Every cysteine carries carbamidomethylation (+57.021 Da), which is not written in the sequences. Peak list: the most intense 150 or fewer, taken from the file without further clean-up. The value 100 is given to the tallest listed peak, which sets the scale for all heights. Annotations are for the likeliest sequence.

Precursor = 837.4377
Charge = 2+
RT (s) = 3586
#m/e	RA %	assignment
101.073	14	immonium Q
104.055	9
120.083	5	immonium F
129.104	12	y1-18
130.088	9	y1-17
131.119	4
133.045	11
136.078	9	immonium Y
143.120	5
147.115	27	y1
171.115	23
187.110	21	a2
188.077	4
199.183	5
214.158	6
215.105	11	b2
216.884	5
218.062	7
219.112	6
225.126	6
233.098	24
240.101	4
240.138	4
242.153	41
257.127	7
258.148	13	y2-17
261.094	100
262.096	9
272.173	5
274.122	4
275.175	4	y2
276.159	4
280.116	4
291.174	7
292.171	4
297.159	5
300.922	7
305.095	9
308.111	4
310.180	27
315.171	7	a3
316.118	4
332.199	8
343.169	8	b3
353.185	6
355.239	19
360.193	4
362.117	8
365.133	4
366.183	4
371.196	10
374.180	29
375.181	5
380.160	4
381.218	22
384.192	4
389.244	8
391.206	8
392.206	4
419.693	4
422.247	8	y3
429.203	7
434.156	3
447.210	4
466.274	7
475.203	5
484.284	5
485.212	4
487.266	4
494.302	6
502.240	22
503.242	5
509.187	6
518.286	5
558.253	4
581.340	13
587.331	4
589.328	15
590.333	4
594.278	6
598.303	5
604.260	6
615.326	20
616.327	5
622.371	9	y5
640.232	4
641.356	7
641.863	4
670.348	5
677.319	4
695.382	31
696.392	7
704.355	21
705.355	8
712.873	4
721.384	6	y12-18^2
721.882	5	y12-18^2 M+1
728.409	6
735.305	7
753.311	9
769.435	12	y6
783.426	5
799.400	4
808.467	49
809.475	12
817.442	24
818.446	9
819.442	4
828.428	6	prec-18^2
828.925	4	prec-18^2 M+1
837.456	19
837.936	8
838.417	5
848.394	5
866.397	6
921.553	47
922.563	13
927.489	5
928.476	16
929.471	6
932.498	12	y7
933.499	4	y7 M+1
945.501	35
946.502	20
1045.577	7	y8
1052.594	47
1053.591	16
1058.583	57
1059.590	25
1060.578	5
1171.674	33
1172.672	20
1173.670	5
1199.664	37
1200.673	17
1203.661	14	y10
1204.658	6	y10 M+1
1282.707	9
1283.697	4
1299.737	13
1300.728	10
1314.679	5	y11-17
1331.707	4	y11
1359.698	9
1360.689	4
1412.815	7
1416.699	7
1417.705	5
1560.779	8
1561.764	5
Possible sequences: {"DVQQGTLYFSLFQK": 0.90}
Modifications: none
Chemical formula: C78H116N18O23
Matched intensity: 15%
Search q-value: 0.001
Protein: Transcription-repair-coupling factor (mfd, A0AAW9JMN0)
Residues: 354-367
Precursor neutral mass: 1672.861 Da
Order not fixed by the main ion series: D1-V2, G5-T6, S10-L11
Likely co-fragmented peptide: MEIQLLQIDAELEK, charge 2, m/z 836.96; its peaks: b2 261.094, y2 276.159, b3 374.180, y3 389.244, b4 502.240, y4 518.286, y5 589.328, b5 615.326, y6 704.355, b6 728.409, y7 817.442, y8 945.501, y9 1058.583, y10 1171.674, y11 1299.737, y12 1412.815

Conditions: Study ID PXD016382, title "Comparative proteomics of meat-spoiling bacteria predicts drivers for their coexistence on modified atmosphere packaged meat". The sample: material: bacterial cells; medium: meat simulation medium; time: exponential growth phase. Proteins were proteolysed with trypsin. The instrument was Q Exactive HF-X, and the fragmentation method was HCD.